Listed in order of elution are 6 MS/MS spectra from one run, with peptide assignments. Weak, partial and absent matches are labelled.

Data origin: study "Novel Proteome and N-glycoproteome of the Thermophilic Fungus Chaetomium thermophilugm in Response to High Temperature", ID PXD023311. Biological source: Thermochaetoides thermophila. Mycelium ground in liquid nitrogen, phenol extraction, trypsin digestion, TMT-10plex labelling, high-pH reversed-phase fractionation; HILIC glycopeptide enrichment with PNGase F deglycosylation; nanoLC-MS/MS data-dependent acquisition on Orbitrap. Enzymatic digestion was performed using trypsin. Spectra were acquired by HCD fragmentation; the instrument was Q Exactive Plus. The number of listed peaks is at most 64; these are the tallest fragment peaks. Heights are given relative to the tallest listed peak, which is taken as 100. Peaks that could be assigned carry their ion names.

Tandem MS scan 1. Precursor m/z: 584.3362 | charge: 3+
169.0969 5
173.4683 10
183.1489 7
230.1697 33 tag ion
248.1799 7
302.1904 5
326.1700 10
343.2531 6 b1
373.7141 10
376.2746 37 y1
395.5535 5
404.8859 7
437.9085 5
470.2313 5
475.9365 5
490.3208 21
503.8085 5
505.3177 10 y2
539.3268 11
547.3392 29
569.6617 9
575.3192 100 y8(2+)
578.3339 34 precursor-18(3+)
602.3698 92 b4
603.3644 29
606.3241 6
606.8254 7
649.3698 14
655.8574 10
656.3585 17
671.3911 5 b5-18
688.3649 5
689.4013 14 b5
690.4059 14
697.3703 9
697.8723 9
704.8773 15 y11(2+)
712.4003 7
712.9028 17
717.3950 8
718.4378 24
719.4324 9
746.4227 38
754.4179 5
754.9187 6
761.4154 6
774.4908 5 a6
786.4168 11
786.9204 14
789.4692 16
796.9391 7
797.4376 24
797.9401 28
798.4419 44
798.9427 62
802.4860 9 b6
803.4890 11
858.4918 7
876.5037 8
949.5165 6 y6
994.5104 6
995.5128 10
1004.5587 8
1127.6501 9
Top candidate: (tmt)-IGTTSIPIDPEK(tmt) plus a sodium ion in place of a proton (+21.982 Da), site not determined
Est. probability: 0.90
Also possible: none close
Observed mass: 1749.987 Da

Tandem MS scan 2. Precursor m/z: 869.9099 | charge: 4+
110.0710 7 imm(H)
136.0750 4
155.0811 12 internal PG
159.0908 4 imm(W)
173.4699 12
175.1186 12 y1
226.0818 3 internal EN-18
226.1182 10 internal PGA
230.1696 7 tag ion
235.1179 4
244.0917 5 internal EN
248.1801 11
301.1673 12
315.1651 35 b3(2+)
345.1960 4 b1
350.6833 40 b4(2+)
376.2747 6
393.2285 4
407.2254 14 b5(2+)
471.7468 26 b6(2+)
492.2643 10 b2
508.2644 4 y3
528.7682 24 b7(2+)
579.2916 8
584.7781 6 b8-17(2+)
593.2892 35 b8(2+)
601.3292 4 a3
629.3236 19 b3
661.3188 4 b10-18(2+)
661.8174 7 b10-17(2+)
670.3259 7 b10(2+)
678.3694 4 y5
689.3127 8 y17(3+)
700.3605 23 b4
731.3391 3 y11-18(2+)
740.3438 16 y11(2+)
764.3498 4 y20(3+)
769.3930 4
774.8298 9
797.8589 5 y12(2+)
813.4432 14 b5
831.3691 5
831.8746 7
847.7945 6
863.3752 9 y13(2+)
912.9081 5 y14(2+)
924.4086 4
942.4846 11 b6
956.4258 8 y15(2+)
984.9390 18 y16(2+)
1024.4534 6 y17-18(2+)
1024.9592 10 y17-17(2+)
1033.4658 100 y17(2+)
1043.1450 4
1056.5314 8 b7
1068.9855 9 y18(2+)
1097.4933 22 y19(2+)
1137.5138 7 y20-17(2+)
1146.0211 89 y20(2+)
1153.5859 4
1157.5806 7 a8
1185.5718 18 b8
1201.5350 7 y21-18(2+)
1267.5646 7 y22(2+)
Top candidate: (tmt)-DFHALENEPGAPGSVMDEEEEREAVFWR at M+1
Est. probability: 0.99
Also possible: none close
Modifications: a TMT 6/10/11-plex tag on the N-terminus
Molecular formula: C149[13C]4H224N39[15N]O51S
Matched intensity: 87%
Backbone bonds with an ion: 20 of 27
Observed mass: 3475.610 Da (M+1 peak)
Order taken from the database: E18-E23, A24-V25, F26-W27

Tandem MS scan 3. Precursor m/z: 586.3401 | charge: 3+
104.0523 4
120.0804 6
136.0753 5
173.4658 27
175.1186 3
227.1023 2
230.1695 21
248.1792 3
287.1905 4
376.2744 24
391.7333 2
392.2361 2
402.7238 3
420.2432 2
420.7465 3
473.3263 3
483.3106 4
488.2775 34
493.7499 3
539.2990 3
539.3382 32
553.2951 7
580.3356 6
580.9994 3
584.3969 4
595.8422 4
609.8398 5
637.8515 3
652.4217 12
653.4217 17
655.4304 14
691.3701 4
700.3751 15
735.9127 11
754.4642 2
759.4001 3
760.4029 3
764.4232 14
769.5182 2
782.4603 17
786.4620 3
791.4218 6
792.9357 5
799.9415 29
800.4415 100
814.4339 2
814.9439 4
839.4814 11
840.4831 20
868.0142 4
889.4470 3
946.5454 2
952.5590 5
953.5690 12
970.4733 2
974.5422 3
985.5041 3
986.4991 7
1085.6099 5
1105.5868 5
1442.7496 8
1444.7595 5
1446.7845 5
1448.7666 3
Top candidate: unassigned
Observed mass: 1755.998 Da

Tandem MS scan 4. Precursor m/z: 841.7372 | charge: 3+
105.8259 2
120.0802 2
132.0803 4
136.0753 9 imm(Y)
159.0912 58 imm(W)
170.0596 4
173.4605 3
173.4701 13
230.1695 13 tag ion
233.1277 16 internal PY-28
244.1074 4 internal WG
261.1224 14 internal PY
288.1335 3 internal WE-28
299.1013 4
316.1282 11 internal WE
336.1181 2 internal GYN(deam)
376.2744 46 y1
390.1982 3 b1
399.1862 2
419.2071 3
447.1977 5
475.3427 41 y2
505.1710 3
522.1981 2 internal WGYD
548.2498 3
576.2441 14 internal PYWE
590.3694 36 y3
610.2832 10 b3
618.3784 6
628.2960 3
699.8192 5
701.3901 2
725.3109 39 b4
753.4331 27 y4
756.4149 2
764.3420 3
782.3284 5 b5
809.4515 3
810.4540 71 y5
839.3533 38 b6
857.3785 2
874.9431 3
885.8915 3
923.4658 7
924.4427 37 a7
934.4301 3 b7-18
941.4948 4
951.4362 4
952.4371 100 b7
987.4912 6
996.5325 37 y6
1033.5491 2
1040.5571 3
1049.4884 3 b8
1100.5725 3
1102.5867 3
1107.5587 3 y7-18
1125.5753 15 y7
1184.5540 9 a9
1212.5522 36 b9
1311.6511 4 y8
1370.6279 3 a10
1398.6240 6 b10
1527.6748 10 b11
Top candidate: (tmt)-C(cam)GYN(deam)GGLPYWEWGYDVK(tmt)
Est. probability: 0.99
Also possible: none close
Modifications: a TMT 6/10/11-plex tag on the N-terminus, carbamidomethylation on C1, deamidation on N4 and a TMT 6/10/11-plex tag on K17
Molecular formula: C113[13C]8H165N23[15N]2O32S
Matched intensity: 87%
Backbone bonds with an ion: 15 of 16
Observed mass: 2522.190 Da
Order taken from the database: G2-Y3

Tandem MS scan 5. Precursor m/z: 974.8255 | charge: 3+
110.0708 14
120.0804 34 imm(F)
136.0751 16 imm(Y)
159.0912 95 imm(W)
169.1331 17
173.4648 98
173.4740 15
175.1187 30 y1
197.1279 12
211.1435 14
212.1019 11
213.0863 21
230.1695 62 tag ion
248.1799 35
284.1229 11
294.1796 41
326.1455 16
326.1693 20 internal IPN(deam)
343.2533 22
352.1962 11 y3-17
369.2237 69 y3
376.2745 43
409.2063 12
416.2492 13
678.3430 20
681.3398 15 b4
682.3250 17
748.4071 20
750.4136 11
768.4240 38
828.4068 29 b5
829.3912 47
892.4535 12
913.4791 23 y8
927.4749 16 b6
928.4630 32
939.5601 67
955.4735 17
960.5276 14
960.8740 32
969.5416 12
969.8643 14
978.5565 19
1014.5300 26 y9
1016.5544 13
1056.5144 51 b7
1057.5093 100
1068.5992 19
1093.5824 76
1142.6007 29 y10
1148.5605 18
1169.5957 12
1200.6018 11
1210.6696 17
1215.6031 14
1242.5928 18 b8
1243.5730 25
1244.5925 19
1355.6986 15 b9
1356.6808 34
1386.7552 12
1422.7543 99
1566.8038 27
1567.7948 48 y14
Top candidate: (tmt)-NSSYFVEWIPN(deam)NVQTALC(cam)SIPPR
Est. probability: 0.45
Also possible: (tmt)-NSSYFVEWIPNN(deam)VQTALC(cam)SIPPR, probability 0.35; (tmt)-N(deam)SSYFVEWIPNNVQTALC(cam)SIPPR, probability 0.10
Same sequence; the site is what is uncertain.
Observed mass: 2921.455 Da

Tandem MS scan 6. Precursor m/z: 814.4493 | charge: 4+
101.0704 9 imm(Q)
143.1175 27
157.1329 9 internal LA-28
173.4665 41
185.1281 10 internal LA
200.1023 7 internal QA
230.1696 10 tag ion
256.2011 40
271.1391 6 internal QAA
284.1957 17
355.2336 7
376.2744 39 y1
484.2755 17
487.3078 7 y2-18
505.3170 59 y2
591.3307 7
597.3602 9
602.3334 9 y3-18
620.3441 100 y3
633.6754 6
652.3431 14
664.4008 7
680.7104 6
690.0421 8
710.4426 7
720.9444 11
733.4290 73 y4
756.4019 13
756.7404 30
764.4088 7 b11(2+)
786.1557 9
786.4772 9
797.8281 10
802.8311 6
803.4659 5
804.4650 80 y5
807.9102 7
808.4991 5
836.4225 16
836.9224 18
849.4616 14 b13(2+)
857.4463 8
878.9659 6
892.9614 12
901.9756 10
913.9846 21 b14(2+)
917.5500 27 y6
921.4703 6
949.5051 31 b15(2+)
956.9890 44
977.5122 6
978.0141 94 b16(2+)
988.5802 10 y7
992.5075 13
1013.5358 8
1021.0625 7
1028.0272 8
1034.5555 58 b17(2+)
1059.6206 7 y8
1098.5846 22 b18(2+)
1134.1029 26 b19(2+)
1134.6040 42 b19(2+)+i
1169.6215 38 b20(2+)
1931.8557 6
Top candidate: (tmt)-ILAEILAH(cam)GYC(cam)VAEAGIQAAIALDEK(tmt)
Est. probability: 0.50
Also possible: (tmt)-ILAE(cam)ILAHGYC(cam)VAEAGIQAAIALDEK(tmt), probability 0.20; none of these, probability 0.30
Same sequence; the site is what is uncertain.
Observed mass: 3253.768 Da